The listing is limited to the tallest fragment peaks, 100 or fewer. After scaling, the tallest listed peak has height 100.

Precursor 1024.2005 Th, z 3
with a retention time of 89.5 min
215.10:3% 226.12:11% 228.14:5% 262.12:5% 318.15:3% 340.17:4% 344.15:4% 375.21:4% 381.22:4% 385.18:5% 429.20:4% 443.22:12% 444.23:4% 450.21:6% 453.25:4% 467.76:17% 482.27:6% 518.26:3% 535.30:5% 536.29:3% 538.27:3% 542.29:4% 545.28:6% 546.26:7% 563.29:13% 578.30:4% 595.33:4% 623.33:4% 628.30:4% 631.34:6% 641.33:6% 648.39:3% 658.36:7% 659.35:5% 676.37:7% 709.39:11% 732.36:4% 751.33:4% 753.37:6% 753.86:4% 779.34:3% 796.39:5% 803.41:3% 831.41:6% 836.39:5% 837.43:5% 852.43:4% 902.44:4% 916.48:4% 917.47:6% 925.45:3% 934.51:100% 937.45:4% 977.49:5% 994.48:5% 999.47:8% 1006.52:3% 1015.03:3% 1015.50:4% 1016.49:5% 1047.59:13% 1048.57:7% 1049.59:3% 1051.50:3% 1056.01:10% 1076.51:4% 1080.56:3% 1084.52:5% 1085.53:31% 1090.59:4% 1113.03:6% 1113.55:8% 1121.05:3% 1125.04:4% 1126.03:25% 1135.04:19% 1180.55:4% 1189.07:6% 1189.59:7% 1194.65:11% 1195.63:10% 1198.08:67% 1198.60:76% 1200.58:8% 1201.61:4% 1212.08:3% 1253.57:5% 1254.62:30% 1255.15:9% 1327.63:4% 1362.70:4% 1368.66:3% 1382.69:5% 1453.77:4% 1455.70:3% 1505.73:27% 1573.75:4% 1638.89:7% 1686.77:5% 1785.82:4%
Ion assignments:
578.30	y5
836.39	y7
1573.75	y13
1686.77	y14
1085.53	y19^2
1198.08	y21^2
1254.62	y22^2
450.21	b4
676.37	b6
1076.51	y19-H2O^2
1189.07	y21-H2O^2
1189.59	y21-NH3^2
318.15	b3-H2O
545.28	b5-H2O
546.26	b5-NH3
658.36	b6-H2O
659.35	b6-NH3
Peptide: TSFNLLPQPSSIVLEEDHKVEESC[Carbamidomethyl]AIK
Confidence: strong, 90%
Also possible: none
PTMs: carbamidomethylation on C24 | Calculated mass: 3069.5329 Da | Mass error: +15.2 ppm | Intensity explained: 24% | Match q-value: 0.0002 | Protein's organism: Homo sapiens | Neutral mass: 3069.580 Da | Order not fixed by the main ion series: T1-N4, P7-Q8, P9-V13, E15-V20, S23-K27

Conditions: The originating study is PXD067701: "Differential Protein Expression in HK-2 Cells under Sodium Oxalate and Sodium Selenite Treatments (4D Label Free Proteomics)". Taxonomy: Homo sapiens. The sample: strain: HK-2; material: cells. Digestion protease: trypsin. Tandem mass spectra were obtained on Q Exactive by means of HCD fragmentation.